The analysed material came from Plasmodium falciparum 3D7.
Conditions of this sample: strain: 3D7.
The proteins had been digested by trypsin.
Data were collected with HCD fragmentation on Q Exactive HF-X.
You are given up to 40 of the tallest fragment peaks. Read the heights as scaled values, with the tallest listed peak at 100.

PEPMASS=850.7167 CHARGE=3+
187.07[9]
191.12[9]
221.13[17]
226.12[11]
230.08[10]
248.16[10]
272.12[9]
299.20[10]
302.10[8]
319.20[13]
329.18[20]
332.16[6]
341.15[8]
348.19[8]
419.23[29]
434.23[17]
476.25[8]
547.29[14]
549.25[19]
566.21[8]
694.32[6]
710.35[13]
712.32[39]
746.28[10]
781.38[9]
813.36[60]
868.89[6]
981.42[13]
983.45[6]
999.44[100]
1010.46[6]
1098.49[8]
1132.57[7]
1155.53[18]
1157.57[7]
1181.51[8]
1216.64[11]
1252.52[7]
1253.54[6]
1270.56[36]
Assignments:
y2 +TK: 248.16
y3 +A: 319.20
y4 +D: 434.23
y5 +D: 549.25
y6 +Y: 712.32
y7 +T: 813.36
y8 +W: 999.44
y9 +V: 1098.49
y10 +G: 1155.53
y11 +D: 1270.56
b3 +AFK(+72.02): 419.23
b4 +Q: 547.29
b5 +Y: 710.35
b6 +A: 781.38
b8 +ND: 1010.46
b10 +NG: 1181.51
y8-H2O: 981.42
y11-NH3: 1253.54
a2: 191.12
int DA: 187.07
int ND: 230.08
int GVD: 272.12
int DDA: 302.10
int K(+72.02)Q: 329.18
int FK(+72.02): 348.19
int FK(+72.02)Q: 476.25
Ranking: {"AFK(+72.02)QYANDNGVDGVWTYDDATK": "more likely than not, 75%", "something unlisted": "less likely, 25%"}